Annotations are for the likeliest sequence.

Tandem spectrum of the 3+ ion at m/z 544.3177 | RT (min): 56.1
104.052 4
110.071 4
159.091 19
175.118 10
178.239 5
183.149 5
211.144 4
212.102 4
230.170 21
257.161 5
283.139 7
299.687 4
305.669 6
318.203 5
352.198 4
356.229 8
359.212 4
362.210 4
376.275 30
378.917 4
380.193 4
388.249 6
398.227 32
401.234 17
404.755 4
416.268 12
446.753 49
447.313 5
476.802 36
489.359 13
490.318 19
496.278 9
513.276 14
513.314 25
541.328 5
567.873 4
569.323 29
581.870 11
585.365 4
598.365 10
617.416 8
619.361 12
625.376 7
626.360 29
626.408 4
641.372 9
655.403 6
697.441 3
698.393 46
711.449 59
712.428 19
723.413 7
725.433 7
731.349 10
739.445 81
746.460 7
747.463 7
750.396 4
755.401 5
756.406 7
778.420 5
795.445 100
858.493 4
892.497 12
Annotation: 175.118: y1 +R, 513.314: y5, 257.161: y5^2, 641.372: y7 +GA, 698.393: y8 +G, 795.445: y9 +P, 398.227: y9^2, 892.497: y10 +P, 446.753: y10^2, 513.276: b5, 626.360: b6 +L, 739.445: b7 +L, 778.420: y9-NH3, 598.365: a6, 711.449: a7, 183.149: LP-CO internal, 211.144: LP internal, 212.102: PGG internal, 283.139: PGGA internal, 380.193: PPGGA internal
Leading candidate: ALGRDLLPPGGAPAGLR (99%)
Calculated mass: 1629.9315 Da; Precursor error: -0.1 ppm; Bond coverage: 8 of 16; Protein match: Amidohydrolase-related domain-containing protein (DPYS, A0ABI7YJM2); Measured neutral mass: 1629.931 Da; Residues the ladder does not order: A1-D5, G11-A12, P13-L16

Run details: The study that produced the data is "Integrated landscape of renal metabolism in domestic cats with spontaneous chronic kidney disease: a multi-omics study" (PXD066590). Source organism: Felis catus. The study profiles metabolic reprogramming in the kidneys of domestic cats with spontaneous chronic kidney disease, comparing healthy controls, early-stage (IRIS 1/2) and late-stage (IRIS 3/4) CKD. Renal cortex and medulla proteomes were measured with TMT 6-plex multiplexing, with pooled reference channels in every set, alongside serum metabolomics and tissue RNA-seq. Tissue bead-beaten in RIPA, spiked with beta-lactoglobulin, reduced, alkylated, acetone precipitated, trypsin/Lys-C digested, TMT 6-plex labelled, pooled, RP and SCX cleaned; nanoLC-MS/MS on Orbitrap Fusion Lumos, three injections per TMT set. Recorded for this sample: material: kidney medulla. The digesting enzyme was trypsin. Acquisition instrument: Orbitrap Fusion Lumos.